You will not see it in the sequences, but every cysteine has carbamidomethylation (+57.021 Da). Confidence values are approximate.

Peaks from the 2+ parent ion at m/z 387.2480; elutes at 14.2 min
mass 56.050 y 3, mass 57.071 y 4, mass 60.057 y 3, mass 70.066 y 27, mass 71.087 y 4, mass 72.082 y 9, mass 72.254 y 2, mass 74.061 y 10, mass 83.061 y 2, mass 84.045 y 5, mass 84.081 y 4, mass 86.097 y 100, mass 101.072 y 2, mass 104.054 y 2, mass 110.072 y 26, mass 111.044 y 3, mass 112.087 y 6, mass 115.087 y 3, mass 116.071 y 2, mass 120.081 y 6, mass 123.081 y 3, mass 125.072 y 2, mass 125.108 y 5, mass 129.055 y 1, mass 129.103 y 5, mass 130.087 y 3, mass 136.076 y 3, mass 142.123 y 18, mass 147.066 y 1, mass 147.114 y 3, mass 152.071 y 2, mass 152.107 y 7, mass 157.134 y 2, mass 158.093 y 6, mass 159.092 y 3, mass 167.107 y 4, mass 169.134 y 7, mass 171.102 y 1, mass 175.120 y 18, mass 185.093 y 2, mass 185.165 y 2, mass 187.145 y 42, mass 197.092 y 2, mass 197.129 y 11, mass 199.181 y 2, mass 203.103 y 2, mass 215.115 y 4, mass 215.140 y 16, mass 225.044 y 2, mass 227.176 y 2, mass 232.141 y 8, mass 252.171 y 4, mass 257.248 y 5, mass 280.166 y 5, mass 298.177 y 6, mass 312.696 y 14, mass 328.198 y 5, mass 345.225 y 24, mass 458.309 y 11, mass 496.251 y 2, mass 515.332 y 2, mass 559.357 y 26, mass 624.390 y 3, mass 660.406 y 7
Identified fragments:
- y1, 175.120
- y2, 232.141
- y3, 345.225
- y4, 458.309
- y5, 559.357
- y6, 660.406
- b2, 215.140
- y1-17, 158.093
- y2-17, 215.115
- y3-17, 328.198
- b2-18, 197.129
- b3-18, 298.177
- a2, 187.145
- int. TT-18, 185.093
- int. II-28, 199.181
- int. TT, 203.103
- int. II, 227.176
- immonium T, 74.061
- immonium L/I, 86.097
- immonium R-17, 112.087
Putative peptide: LTTIIGR - 99%
Elemental formula: C34H64N10O10; Monoisotopic mass: 772.4807 Da; Bond coverage: 6 of 6; Protein match: Toluene transporter subunit: ATP-binding component of ABC superfamily (yrbF, A0A0K2G874); Protein positions: 29-35; Order not shown by the fragments: none

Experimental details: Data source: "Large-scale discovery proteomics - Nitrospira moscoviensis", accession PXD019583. The sample was taken from Nitrospira moscoviensis. Digestion protease: trypsin. MS/MS acquired on Q Exactive.